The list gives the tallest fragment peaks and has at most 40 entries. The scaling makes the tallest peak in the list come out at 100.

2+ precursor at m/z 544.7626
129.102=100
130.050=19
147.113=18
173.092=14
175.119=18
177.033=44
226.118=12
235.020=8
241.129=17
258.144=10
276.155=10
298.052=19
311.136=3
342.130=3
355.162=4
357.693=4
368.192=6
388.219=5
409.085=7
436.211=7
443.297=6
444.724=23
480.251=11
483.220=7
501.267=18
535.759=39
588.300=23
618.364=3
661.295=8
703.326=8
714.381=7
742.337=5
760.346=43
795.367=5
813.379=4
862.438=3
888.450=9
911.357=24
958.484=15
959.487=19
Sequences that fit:
#1 EAKGDSPQEK - 0.99
Molecular formula: C44H73N13O19 | Calculated mass: 1087.5146 Da | Mass error: -3.6 ppm | Share of listed intensity explained: 63% | Backbone bonds with an ion: 8 of 9 | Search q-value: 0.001 | Species: Homo sapiens | Neutral mass: 1087.511 Da | Termini: one end was not made by the enzyme | Order taken from the database: P7-Q8
Ions assigned: y1 +K at 147.113 | y2 +E at 276.155 | y4 +PQ at 501.267 | y5 +S at 588.300 | y6 +D at 703.326 | y7 +G at 760.346 | y8 +K at 888.450 | y8^2+ at 444.724 | y9 +A at 959.487 | b8 at 813.379 | y1-H2O at 129.102 | y2-H2O at 258.144 | y7-H2O at 742.337 | y8-NH3^2+ at 436.211 | b4-H2O at 368.192 | b5-H2O at 483.220 | b8-H2O at 795.367 | a2 at 173.092 | precursor-H2O^2+ at 535.759 | internal PQ at 226.118 | internal PQE at 355.162

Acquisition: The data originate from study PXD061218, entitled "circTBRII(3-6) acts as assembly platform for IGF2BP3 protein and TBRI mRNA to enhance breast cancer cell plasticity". Sample from Homo sapiens. Experimental condition: strain: MDA-MB-231; material: cell lysate; extract: RNA pull-down with biotinylated antisense probe, on-bead tryptic digest. enzyme=trypsin. Precursors were fragmented using HCD; instrument: Orbitrap Exploris 480.